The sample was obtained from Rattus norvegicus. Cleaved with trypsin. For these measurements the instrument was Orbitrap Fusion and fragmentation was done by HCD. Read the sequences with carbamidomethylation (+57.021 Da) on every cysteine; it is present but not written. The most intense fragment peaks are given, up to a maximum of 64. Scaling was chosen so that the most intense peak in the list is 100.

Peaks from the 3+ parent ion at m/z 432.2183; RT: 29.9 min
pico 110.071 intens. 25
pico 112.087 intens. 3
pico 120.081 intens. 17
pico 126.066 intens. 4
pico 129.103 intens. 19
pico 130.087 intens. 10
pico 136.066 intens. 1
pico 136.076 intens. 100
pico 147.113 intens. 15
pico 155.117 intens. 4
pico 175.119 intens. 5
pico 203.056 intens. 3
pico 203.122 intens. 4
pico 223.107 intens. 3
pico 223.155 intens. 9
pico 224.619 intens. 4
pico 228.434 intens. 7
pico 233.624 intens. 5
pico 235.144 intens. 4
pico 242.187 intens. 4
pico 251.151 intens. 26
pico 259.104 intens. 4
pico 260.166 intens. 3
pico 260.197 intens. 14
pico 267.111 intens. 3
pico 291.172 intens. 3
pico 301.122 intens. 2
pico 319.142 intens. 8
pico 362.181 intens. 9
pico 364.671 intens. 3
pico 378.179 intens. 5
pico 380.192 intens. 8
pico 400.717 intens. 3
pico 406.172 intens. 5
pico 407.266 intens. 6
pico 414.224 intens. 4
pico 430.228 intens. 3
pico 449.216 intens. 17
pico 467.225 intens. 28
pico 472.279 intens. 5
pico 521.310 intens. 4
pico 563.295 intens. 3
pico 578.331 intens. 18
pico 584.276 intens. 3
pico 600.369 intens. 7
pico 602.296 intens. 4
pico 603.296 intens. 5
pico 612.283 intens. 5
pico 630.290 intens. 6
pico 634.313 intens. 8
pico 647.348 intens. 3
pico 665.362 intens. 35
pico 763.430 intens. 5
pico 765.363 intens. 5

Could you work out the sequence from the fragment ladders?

The 3+ precursor ion, m/z 432.2183, has neutral mass 1293.633 Da.

Stepping through the y ions from the C-terminus, beginning from water plus a proton (19.018):
y1 147.113: +128.095 = K
y2 260.197: +113.084 = L/I
y3 407.266: +147.069 = F
y4 521.310: +114.044 = N
y5 578.331: +57.021 = G
y6 665.362: +87.031 = S
End of the y ladder to MH+: 629.28 = an unread stretch

b series | from N-terminus | start H+ (1.007):
b2 251.151: +250.144 = perhaps H + L/I (order unknown)
b3 380.192: +129.041 = E
b4 467.225: +87.033 = S
b5 630.290: +163.065 = Y

So far the sequence reads <250.144>ESYSGNFLK, with masses in place of the unread parts. Mass does not tell L from I, so L stands for either.

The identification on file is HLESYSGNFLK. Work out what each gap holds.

Gap 250.144 -> HL (250.143)
Whole peptide: calculated 1293.635 Da, measured 1293.633.

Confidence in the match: 99%
Ion assignments:
136.076: imm Y
665.362: y6
467.225: b4
251.151: b2
110.071: imm H
129.103: y1-H2O
578.331: y5
120.081: imm F
449.216: b4-H2O
147.113: y1
260.197: y2
130.087: y1-NH3
362.181: b3-H2O
223.155: a2
380.192: b3
319.142: internal-GNF
630.290: b5
407.266: y3
406.172: internal-SGNF
612.283: b5-H2O
259.104: internal-SGN
521.310: y4
242.187: y2-H2O
602.296: a5
647.348: y6-H2O